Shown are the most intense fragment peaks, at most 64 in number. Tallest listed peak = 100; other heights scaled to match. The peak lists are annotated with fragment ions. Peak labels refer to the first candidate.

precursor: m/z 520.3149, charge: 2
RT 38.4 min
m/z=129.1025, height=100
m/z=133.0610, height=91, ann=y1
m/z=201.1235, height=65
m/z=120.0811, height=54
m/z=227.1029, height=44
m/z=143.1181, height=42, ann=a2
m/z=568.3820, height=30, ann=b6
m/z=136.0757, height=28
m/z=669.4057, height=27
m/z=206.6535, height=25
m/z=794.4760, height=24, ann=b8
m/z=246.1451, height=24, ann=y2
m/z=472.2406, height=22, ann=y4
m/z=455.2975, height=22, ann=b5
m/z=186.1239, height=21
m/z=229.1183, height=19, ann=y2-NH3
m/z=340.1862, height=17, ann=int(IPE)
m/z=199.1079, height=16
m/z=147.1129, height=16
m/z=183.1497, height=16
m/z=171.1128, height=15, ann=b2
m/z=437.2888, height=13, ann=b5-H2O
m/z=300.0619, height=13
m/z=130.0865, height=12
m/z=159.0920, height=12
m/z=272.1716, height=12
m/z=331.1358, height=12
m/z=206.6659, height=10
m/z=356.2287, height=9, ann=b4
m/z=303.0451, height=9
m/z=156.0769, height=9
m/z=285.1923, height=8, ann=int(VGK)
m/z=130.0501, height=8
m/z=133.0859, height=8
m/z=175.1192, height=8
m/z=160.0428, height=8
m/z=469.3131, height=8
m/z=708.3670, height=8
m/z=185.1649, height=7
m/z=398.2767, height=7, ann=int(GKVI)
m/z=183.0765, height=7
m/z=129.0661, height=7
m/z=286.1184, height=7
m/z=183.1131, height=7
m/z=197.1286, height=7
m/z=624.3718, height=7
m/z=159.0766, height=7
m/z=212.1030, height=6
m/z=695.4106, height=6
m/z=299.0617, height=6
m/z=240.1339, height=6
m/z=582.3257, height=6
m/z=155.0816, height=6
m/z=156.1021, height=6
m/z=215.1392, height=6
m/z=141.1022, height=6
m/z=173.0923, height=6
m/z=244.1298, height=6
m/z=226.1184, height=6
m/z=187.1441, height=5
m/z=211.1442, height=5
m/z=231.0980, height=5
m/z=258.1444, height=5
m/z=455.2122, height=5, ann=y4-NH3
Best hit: AVGKVIPELN, 0.99
Theoretical neutral mass: 1038.6073 Da
Share of listed intensity explained: 33%
Bonds covered: 6 of 9
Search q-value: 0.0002
Protein: Glyceraldehyde-3-phosphate dehydrogenase (GAPDH, P04406)
Protein positions: 216-225
Observed mass: 1038.615 Da
Specificity: one end was not made by the enzyme

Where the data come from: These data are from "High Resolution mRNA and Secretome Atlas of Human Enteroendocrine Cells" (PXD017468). The sample comes from Homo sapiens. Recorded for this sample: material: organoid conditioned medium; treatment: forskolin; dose: 10 µM; time: 24 h secretion after 5 days differentiation; extract: 10 kDa filtrate, endogenous peptides. The digest was prepared with trypsin. Acquisition details: instrument Q Exactive HF, fragmentation HCD.